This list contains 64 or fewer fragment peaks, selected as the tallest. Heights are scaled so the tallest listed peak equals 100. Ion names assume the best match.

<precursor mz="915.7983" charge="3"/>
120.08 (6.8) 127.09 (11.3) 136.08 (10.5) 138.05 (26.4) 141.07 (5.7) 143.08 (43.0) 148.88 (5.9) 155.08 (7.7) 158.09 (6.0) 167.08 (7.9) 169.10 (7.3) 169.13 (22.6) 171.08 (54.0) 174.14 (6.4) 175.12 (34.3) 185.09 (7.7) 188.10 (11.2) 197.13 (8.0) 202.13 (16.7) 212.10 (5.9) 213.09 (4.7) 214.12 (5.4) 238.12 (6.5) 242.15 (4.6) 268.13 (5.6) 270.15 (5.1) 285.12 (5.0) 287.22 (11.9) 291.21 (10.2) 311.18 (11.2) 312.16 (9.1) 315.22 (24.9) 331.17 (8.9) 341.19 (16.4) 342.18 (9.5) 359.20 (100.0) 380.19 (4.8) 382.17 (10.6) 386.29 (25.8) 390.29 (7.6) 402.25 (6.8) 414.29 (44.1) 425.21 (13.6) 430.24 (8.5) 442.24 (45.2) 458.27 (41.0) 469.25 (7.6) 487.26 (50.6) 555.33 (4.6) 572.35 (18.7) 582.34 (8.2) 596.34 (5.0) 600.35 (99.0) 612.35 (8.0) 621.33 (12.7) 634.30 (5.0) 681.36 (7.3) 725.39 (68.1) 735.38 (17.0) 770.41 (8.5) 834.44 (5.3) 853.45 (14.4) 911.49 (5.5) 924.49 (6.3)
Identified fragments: 175.12 y1 +R, 359.20 y3 +PS, 458.27 y4 +V, 621.33 y5 +Y, 735.38 y6 +N, 834.44 y7 +V, 202.13 b1 +[iTRAQ4plex]-G, 315.22 b2 +L, 414.29 b3 +V, 600.35 b4 +E[Carbamidomethyl], 911.49 b7 +PVD, 158.09 y1-NH3, 341.19 y3-H2O, 342.18 y3-NH3, 582.34 b4-H2O, 287.22 a2, 386.29 a3, 572.35 a4, 167.08 int PS-H2O, 169.13 int PV-CO, 185.09 int PS, 197.13 int PV, 214.12 int VN, 312.16 int PVD, 136.08 immonium Y
Best match: [iTRAQ4plex]-GLVE[Carbamidomethyl]PVDVVDNADGTQTVNYVPSR (low, 40%)
Precursor neutral mass: 2744.373 Da

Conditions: Sample from Homo sapiens. Peptides were generated by digestion with trypsin. Spectra were recorded on LTQ Orbitrap using HCD fragmentation.